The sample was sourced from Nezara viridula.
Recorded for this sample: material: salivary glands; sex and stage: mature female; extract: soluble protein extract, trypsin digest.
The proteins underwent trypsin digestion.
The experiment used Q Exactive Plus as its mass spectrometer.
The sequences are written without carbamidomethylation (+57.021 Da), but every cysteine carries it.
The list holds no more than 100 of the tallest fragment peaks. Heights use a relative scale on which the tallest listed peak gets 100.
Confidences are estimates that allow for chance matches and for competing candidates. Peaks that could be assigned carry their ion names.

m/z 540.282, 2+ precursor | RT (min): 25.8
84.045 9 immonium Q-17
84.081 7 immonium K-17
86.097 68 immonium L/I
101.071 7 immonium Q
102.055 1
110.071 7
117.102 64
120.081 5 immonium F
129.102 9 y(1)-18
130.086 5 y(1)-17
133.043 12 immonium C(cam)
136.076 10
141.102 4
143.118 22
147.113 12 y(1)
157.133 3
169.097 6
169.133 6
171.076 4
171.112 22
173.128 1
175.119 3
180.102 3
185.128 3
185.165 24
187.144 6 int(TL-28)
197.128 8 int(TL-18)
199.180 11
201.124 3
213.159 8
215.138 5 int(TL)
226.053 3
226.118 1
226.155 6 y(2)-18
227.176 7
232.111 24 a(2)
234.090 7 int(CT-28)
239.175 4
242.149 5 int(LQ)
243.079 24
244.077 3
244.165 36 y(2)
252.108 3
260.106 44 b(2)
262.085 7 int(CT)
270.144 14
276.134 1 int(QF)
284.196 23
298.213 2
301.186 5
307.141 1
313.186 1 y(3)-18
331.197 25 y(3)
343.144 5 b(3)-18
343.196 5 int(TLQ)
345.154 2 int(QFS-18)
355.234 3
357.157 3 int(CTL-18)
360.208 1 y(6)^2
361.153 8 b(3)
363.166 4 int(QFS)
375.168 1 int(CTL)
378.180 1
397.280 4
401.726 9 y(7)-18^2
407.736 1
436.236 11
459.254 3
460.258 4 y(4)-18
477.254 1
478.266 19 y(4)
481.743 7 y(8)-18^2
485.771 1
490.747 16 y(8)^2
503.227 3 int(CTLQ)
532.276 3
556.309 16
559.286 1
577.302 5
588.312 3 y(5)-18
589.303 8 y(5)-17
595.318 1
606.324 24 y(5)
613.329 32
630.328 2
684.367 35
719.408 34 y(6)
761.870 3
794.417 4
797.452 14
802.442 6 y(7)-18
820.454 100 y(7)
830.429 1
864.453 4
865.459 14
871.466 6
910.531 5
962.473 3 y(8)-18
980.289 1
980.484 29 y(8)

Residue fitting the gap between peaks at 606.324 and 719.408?
The difference is 113.084, which corresponds to leucine or isoleucine (L/I), residue mass 113.084.

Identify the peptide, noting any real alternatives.
VCTLQFSPK
Probability correct: 99%
Next best: n/a

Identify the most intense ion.
Identity of m/z 820.454: y(7) - the last 7 residues (TLQFSPK), charge 1+.